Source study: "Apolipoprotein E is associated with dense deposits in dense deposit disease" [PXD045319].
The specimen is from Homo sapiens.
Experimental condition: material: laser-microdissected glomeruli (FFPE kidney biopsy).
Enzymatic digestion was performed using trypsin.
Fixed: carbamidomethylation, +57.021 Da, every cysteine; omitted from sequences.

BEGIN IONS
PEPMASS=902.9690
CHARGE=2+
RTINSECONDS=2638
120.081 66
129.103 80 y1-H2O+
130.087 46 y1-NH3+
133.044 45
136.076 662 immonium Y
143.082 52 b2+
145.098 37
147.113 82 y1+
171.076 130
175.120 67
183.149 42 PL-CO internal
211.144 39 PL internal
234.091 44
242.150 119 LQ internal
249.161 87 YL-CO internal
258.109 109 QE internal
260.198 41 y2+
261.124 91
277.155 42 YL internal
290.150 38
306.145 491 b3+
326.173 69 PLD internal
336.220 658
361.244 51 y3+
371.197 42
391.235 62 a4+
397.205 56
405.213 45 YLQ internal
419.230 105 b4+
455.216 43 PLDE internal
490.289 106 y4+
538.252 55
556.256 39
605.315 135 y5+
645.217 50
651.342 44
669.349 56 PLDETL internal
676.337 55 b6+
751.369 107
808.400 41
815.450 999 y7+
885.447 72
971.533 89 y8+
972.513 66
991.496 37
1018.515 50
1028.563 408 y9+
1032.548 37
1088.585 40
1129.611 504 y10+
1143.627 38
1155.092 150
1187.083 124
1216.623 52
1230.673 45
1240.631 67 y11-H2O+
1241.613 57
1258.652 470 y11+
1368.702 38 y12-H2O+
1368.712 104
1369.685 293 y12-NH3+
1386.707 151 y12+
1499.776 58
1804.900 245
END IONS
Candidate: AAYLQETGK(fo)PLDETLK
Reliability: 90%
Elemental formula: C80H129N19O28
Precursor error: -1.1 ppm
Explained intensity: 67%
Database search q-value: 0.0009
Protein's organism: Homo sapiens
Measured neutral mass: 1803.923 Da
Order not shown by the fragments: P10-L11